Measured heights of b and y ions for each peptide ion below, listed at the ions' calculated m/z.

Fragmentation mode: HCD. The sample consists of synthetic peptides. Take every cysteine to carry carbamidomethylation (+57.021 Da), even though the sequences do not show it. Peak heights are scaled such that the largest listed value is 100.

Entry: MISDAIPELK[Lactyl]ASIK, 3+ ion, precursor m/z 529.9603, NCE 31
147.1128	39	y1
174.1181	5	y3^2
245.1318	2	b2
260.1969	15	y2
309.6947	13	y5^2
347.2289	17	y3
418.2660	7	y4
447.1908	9	b4
479.2844	100	y8^2
518.2279	53	b5
618.3821	23	y5
631.3120	11	b6
731.4662	33	y6
860.5088	35	y7
957.5615	79	y8

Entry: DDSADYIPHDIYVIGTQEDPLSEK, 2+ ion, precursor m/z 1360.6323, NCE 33
147.1128	8	y1
231.0612	21	b2
276.1554	7	y2
318.0932	8	b3
363.1874	28	y3
389.1303	10	b4
476.2715	5	y4
504.1573	34	b5
573.3243	100	y5
667.2206	28	b6
688.3512	9	y6
780.3046	7	b7
817.3938	6	y7
945.4524	3	y8
970.9836	7	y17^2
1046.5000	6	y9
1103.5215	32	y10
1129.4432	5	b10
1216.6056	24	y11
1242.5273	8	b11
1315.6740	6	y12
1405.5907	4	b12
1478.7373	9	y13
1504.6591	5	b13
1591.8214	5	y14
1617.7432	4	b14
1940.9600	8	y17

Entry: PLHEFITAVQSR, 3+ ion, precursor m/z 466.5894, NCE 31
175.1190	60	y1
195.6084	1	y3^2
211.1441	3	b2
245.1426	21	y4^2
262.1510	29	y2
280.6612	2	y5^2
312.6606	13	b5^2
331.1850	6	y6^2
348.2030	11	b3
369.2027	29	b6^2
390.2096	90	y3
419.7265	5	b7^2
461.2613	6	y8^2
477.2456	37	b4
489.2780	84	y4
560.3151	86	y5
612.3246	1	b11^2
624.3140	70	b5
650.8541	1	y11^2
661.3628	100	y6
737.3981	16	b6
774.4468	6	y7
838.4457	4	b7
909.4828	13	b8
1008.5513	1	b9

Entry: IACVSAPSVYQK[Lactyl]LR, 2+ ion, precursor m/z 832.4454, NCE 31
175.1190	40	y1
185.1284	15	b2
288.2030	6	y2
488.3191	2	y3
531.8007	4	y8^2
567.3193	1	y9^2
602.2966	1	b6
616.3777	1	y4
688.8476	1	b12^2
779.4410	7	y5
878.5094	11	y6
965.5414	4	y7
1048.5132	2	b10
1062.5942	100	y8
1133.6313	20	y9
1220.6633	54	y10
1319.7318	13	y11
1479.7625	1	y12

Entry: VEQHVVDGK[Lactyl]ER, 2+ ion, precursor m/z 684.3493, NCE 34
175.1190	19	y1
229.1183	12	b2
304.1616	4	y2
357.1768	6	b3
494.2358	28	b4
504.2776	1	y3
506.2645	26	y8^2
561.2991	57	y4
570.2938	4	y9^2
593.3042	18	b5
634.8151	6	y10^2
676.3260	40	y5
692.3726	3	b6
775.3945	100	y6
807.3995	5	b7
874.4629	69	y7
1011.5218	35	y8
1139.5803	8	y9
1268.6229	1	y10

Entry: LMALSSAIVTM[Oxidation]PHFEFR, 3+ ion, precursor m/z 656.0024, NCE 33
175.1190	15	y1
245.1318	73	b2
316.1689	56	b3
322.1874	22	y2
368.1823	5	y5^2
416.7086	11	y6^2
451.2299	7	y3
490.2263	4	y7^2
540.7502	17	y8^2
590.2844	12	y9^2
598.2984	15	y4
646.8264	11	y10^2
725.8610	8	y12^2
735.3573	4	y5
825.9191	5	y14^2
832.4100	100	y6
979.4454	16	y7
1080.4932	50	y8
1179.5615	37	y9
1292.6456	12	y10
1363.6827	5	y11

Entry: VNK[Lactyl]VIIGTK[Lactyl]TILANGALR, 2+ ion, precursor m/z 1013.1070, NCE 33
175.1190	27	y1
288.2030	6	y2
414.2347	100	b3
513.3031	23	b4
530.3045	11	y5
601.3416	12	y6
626.3872	15	b5
714.4257	11	y7
827.5098	6	y8
928.5574	18	y9
1128.6736	11	y10
1229.7212	12	y11
1286.7427	92	y12
1399.8268	53	y13
1512.9108	43	y14
1611.9792	12	y15

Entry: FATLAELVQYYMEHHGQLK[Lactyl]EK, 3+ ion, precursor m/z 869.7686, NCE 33
147.1128	20	y1
219.1128	91	b2
276.1554	16	y2
320.1605	53	b3
456.2509	8	y7^2
476.2715	30	y3
504.2816	15	b5
524.7803	7	y8^2
589.3555	19	y4
654.8219	7	y10^2
717.4141	7	y5
736.3536	11	y11^2
774.4356	39	y6
817.8852	21	y12^2
881.9145	15	y13^2
911.4945	48	y7
931.4487	40	y14^2
987.9907	23	y15^2
1048.5535	43	y8
1052.5121	39	y16^2
1088.0306	72	y17^2
1136.5986	100	b10
1144.5726	16	y18^2
1177.5961	15	y9
1195.0964	11	y19^2
1308.6365	28	y10
1471.6998	32	y11
1634.7632	34	y12
1762.8218	9	y13

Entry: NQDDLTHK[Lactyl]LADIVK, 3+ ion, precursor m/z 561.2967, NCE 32
147.1128	99	y1
243.1088	100	b2
246.1812	27	y2
358.1357	2	b3
359.2653	10	y3
429.7684	4	y7^2
473.1627	6	b4
474.2922	22	y4
498.2979	30	y8^2
545.3293	55	y5
548.8217	36	y9^2
586.2467	5	b5
604.7990	8	b10^2
605.3637	10	y10^2
658.4134	24	y6
662.3124	22	b11^2
662.8772	38	y11^2
720.3907	63	y12^2
768.3887	1	b13^2
784.4199	15	y13^2
858.5295	30	y7
995.5884	3	y8
1096.6361	9	y9
1137.5535	1	b9
1208.5906	2	b10
1323.6176	1	b11

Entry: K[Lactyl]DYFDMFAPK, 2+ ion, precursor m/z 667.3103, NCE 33
147.1128	23	y1
244.1656	100	y2
315.2027	30	y3
316.1503	43	b2
462.2711	16	y4
479.2137	31	b3
593.3116	14	y5
594.2575	6	b9^2
626.2820	19	b4
708.3385	17	y6
741.3090	5	b5
855.4069	25	y7
872.3495	4	b6
1018.4703	32	y8
1133.4972	25	y9